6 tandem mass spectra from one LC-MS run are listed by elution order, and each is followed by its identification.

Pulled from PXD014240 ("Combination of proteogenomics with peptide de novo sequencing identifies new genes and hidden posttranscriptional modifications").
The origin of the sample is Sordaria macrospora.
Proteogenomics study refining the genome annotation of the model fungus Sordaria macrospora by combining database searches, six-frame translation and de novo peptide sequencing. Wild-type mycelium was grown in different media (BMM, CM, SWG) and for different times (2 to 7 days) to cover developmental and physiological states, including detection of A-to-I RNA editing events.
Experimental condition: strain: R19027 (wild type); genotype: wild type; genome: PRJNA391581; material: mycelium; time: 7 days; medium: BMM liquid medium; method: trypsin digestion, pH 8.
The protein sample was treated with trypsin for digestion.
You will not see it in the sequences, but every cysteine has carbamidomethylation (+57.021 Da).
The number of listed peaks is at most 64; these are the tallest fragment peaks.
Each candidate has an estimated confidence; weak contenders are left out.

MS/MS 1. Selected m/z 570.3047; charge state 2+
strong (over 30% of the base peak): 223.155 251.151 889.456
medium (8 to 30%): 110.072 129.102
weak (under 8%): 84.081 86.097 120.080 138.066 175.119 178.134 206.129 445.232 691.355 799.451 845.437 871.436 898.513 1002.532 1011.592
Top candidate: HIPTNTVMAR
Confidence in the match: very likely, 90%
Also possible: n/a
Chemical formula: C48H82N16O14S | Protein: MEK2 (mek2, A0A8S8ZHY0) | Position in protein: 80-89
Assigned peaks: y8 889.46, a2 223.16, b2 251.15, H immonium 110.07, L/I immonium 86.10, y8-H2O 871.44, y1 175.12, y9 1002.53, y6 691.36, y8 2+ 445.23

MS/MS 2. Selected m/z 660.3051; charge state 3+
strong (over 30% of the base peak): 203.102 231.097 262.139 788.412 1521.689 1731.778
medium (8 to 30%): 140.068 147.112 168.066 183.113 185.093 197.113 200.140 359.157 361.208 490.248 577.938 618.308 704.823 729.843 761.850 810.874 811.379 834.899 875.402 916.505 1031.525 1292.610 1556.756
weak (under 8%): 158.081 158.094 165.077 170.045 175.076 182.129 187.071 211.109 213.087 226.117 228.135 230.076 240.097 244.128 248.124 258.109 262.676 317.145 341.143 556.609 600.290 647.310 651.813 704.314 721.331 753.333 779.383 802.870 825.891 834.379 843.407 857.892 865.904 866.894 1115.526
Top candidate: TEQVNDNM[Oxidation]DKGIQEVDK
Confidence in the match: near certain, 99%
Also possible: n/a
Chemical formula: C79H131N23O34S | Protein: t-SNARE coiled-coil homology domain-containing protein (SMACR_07823, A0A8S8ZLB6) | Position in protein: 279-295
Assigned peaks: a2 203.10, b2 231.10, y13 1521.69, y7 788.41, y2 262.14, y15-NH3 1731.78, y1 147.11, b3 359.16, y5 618.31, y3 361.21, internal-QV-CO 200.14, y9 1031.53, y14 2+ 810.87, y4 490.25, y11 1292.61, y8 916.51, y14-CH4SO 1556.76, y5-H2O 600.29, internal-EQ-H2O 240.10, b2-H2O 213.09, internal-QV 228.14, internal-EQ 258.11, internal-ND 230.08, y2-H2O 244.13, y15-H2O 2+ 865.90, b3-H2O 341.14, y12 2+ 704.31

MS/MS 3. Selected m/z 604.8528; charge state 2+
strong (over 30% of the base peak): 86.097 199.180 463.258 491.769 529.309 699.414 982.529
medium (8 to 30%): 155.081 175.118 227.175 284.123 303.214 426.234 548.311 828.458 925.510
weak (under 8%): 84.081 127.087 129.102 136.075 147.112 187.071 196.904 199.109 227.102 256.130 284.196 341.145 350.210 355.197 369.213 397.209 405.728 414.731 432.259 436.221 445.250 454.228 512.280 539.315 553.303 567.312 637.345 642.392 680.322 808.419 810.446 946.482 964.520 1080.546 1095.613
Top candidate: IIGPEGLPEKR
Confidence in the match: near certain, 99%
Also possible: n/a
Chemical formula: C54H93N15O16 | Protein: Beta-lactamase-like protein (SMACR_01340, A0A8S8ZW49) | Position in protein: 203-213
Assigned peaks: y9 982.53, y9 2+ 491.77, a2 199.18, y4 529.31, L/I immonium 86.10, y6 699.41, y8 2+ 463.26, y2 303.21, y10 2+ 548.31, y8 925.51, b2 227.18, y7 828.46, internal-GPE 284.12, y1 175.12, internal-GP 155.08, internal-GP-CO 127.09, y5 642.39, y9-H2O 964.52, b3 284.20, internal-PE 227.10, b6 567.31, y7-H2O 2+ 405.73, internal-IGPE 397.21, K-NH3 immonium 84.08, a6 539.32, y7-H2O 810.45, internal-PEK 355.20, internal-GPEG 341.15, y10 1095.61, internal-PE-CO 199.11, internal-EG 187.07, y4-NH3 512.28, y7 2+ 414.73, y6 2+ 350.21, y3 432.26

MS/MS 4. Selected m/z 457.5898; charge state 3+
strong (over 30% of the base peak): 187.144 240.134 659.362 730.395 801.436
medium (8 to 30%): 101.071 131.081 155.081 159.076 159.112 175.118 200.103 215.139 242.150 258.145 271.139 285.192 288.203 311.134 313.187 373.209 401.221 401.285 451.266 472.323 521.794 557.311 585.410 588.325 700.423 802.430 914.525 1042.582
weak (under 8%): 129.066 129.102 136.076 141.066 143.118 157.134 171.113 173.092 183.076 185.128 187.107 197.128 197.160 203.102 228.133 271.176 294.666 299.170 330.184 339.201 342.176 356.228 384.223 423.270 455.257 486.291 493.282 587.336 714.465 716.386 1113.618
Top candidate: KEQAKSPQWLR
Confidence in the match: very likely, 90%
Also possible: n/a
Chemical formula: C61H99N19O17 | Protein: Uncharacterized protein (SMACR_04378, A0A8S8ZEY6) | Position in protein: 2-12
Assigned peaks: b2-H2O 240.13, y9 2+ 557.31, y7 914.53, y1 175.12, b2 258.15, y2 288.20, Q immonium 101.07, y8 2+ 493.28, y2-NH3 271.18, y9 1113.62

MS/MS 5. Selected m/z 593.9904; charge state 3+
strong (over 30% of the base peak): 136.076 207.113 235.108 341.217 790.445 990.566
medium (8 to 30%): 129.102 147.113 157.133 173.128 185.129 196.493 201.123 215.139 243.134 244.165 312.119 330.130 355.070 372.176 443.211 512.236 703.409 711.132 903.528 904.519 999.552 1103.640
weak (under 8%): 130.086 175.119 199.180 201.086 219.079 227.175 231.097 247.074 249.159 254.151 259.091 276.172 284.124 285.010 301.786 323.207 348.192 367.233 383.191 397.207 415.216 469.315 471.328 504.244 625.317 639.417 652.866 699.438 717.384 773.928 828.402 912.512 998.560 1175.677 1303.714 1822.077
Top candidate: AYIEEAISISSFKPPK
Confidence in the match: near certain, 99%
Also possible: n/a
Chemical formula: C83H130N18O25 | Protein: Uncharacterized protein (SMACR_06580, A0A8S8ZPQ5) | Position in protein: 188-203
Assigned peaks: a2 207.11, Y immonium 136.08, y3 341.22, y9 990.57, b2 235.11, y7 790.45, internal-IE 243.13, y1-H2O 129.10, y2 244.17, internal-IEEA 443.21, internal-EEA 330.13, internal-IE-CO 215.14, internal-IS-CO 173.13, y10 1103.64, internal-AI-CO 157.13, internal-AI 185.13, internal-EEA-H2O 312.12, y6 703.41, internal-IEE 372.18, y1 147.11, internal-IS 201.12, y8 903.53, internal-EE 259.09, y3-H2O 323.21, internal-EA 201.09, y12 1303.71, y4 469.32, y1-NH3 130.09, internal-FK 276.17, internal-EE-CO 231.10, b3 348.19

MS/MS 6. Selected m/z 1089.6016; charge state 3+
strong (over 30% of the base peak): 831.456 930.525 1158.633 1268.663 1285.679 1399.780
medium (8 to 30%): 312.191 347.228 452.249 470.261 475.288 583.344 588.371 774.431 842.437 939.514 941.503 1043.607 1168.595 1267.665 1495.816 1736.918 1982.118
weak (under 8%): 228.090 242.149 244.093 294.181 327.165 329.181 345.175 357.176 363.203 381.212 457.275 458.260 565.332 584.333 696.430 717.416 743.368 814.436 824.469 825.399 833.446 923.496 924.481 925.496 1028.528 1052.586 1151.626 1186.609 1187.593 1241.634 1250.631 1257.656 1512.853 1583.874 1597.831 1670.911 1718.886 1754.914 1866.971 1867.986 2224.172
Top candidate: KDNTNGLVVSGTVPLTSALLQDIVGGELQSLK
Confidence in the match: near certain, 98%
Also possible: n/a
Chemical formula: C142H244N38O49 | Protein: tyrosinase (SMACR_01459, A0A8S8ZTB1) | Position in protein: 638-669
Assigned peaks: b13 1285.68, y8 831.46, y9 930.53, y11 1158.63, y13 1399.78, b13-NH3 1268.66, y7 774.43, b9 941.50, y10 1043.61, b8 842.44, b13-H2O 1267.67, y3 347.23, y19 1982.12, b12-H2O 1168.60, y5 588.37, b15 1495.82, b18-H2O 1736.92, internal-PLT 312.19, internal-LLQD 470.26, internal-PLTSAL 583.34, y4 475.29, y14 1512.85, b7 743.37, internal-LQD 357.18, b12 1186.61, b10 1028.53, y16 1670.91, internal-PLT-H2O 294.18, y6 717.42, b18 1754.91, y15 1583.87, b22 2224.17, internal-QD 244.09, b19 1867.99, y8-NH3 814.44, b8-NH3 825.40, b19-H2O 2+ 925.50, b9-NH3 924.48, internal-LQ 242.15, y4-NH3 458.26, internal-LQS 329.18, y4-H2O 457.28, b17-H2O 2+ 833.45, b9-H2O 923.50, internal-VSGT 345.18